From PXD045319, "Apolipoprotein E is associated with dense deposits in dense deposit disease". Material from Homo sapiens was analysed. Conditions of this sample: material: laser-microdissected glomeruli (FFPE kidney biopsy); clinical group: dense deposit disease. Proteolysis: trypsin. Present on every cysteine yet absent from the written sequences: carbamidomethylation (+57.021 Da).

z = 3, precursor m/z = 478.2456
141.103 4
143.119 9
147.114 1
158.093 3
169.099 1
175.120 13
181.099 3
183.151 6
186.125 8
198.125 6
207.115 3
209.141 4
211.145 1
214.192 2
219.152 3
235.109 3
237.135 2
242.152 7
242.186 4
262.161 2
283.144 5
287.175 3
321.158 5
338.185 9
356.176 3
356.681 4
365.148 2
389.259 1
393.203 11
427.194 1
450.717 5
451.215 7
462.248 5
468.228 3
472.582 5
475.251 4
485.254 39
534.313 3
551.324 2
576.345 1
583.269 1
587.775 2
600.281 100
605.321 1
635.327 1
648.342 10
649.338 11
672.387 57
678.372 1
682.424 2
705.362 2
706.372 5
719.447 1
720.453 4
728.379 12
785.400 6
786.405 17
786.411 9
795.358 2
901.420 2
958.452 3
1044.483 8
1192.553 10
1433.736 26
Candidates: {"K[+14.0157]VFSGDGKDFYR": "90%"}
PTMs: methylation on K1 | Mass error: +0.2 ppm | Cleavages seen: 9 of 11 | Species: Homo sapiens
Matched peaks:
175.12  y1
338.19  y2
485.25  y3
600.28  y4
728.38  y5
785.40  y6
393.20  y6(2+)
450.72  y7(2+)
1044.48  y9
242.19  b2
389.26  b3
648.34  b6
705.36  b7
158.09  y1-NH3
321.16  y2-NH3
468.23  y3-NH3
356.18  y5-NH3(2+)
186.13  b3-H2O(2+)
214.19  a2
207.12  int FS-CO
235.11  int FS